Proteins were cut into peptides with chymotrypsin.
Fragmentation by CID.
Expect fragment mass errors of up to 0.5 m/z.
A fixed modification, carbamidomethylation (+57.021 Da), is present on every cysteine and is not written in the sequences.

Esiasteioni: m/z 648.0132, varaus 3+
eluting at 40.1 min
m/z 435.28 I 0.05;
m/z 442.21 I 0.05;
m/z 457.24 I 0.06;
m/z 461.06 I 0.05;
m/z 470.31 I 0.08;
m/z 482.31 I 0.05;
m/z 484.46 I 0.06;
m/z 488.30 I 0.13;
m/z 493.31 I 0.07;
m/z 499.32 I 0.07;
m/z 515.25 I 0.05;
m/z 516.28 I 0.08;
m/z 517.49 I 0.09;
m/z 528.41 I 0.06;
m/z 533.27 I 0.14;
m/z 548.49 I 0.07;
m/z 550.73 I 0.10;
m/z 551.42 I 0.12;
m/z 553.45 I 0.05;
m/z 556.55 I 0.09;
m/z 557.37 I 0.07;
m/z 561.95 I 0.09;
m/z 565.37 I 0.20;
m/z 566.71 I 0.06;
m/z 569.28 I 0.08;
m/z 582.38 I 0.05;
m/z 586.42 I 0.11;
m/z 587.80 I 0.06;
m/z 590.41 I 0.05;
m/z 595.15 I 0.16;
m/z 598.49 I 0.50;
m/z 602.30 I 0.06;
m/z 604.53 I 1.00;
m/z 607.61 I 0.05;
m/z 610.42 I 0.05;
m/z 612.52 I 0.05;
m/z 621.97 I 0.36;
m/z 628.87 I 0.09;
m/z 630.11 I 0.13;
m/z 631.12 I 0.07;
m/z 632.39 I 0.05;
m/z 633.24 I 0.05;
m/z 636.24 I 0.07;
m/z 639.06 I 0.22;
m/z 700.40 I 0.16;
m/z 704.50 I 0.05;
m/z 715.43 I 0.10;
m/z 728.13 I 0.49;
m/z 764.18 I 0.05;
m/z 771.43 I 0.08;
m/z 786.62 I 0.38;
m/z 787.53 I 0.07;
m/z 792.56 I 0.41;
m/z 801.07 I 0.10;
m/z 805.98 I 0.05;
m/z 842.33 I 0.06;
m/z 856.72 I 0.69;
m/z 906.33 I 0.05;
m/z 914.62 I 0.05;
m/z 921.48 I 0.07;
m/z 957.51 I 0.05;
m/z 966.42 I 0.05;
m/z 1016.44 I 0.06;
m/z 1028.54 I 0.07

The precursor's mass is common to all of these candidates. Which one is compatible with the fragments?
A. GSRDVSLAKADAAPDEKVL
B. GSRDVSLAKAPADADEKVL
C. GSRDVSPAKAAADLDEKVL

A - GSRDVSLAKADAAPDEKVL. Number of matched b and y ions: 20 for A, 14 for B and 11 for C.

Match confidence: 99%
Peak identities:
y4-H2O or y9-H2O^2: 470.31
y4: 488.30
b10^2: 493.31
b5: 515.25
b11^2: 550.73
b12^2 or y5-NH3: 586.42
b6: 602.30
b18^3: 604.53
b13^2: 621.97
y6: 700.40
b7: 715.43
b15^2: 728.13
y7: 771.43
b8: 786.62
b8+i: 787.53
b16^2: 792.56
b17^2: 856.72
b9: 914.62
y9: 957.51
y10: 1028.54